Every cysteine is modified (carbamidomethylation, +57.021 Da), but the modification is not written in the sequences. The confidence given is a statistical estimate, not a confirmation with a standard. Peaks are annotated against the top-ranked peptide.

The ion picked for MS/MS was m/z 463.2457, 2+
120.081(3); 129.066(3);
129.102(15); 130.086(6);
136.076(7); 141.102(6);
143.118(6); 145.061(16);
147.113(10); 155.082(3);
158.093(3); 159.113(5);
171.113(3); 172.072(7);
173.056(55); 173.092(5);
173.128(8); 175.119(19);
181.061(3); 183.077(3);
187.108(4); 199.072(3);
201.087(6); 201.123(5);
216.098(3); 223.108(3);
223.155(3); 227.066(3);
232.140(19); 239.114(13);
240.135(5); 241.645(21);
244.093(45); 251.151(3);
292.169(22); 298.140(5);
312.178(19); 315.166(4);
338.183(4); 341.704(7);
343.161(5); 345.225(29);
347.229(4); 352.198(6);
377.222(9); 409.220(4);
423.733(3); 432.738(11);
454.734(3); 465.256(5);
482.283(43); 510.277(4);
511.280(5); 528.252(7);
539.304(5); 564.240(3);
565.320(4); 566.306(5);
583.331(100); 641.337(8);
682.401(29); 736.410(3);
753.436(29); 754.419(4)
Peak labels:
m/z 583.331: y5
m/z 173.056: b1
m/z 244.093: b2
m/z 482.283: y4
m/z 345.225: y3
m/z 753.436: y7
m/z 682.401: y6
m/z 292.169: y5++
m/z 241.645: y4++
m/z 175.119: y1
m/z 232.140: y2
m/z 145.061: a1
m/z 239.114: int(TH)
m/z 377.222: y7++
m/z 173.128: int(VT-CO)
m/z 341.704: y6++
m/z 352.198: int(THI)
m/z 143.118: int(AV-CO)
m/z 566.306: y5-NH3
m/z 343.161: b3
m/z 201.123: int(VT)
m/z 465.256: y4-NH3
m/z 338.183: int(VTH)
m/z 409.220: int(AVTH)
m/z 565.320: y5-H2O
m/z 315.166: a3
m/z 454.734: parent-NH3++
m/z 251.151: int(HI)
m/z 171.113: int(AV)
m/z 223.155: int(HI-CO)
m/z 216.098: a2
m/z 736.410: y7-NH3
m/z 158.093: y1-NH3
Putative IDs: {"[+43.0058]-EAVTHIGR": "99%"}
Mods: carbamylation on the N-terminus
Formula: C38H64N14O13
Mass error: -1.0 ppm
Intensity explained: 75%
Cleavages seen: 7 of 7
Protein: Eukaryotic translation initiation factor 4E (EIF4E, P06730)
Protein positions: 174-181
Organism: Homo sapiens
Precursor neutral mass: 924.477 Da

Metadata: Source organism: Homo sapiens. The sample: clinical group: histologically normal; time: fetal; material: heart; extract: basic reversed-phase peptide fractionation; method: basic reversed-phase fractionation, LTQ Orbitrap Elite; fraction: 05. Peptides were produced with trypsin as the protease. Fragmentation: HCD.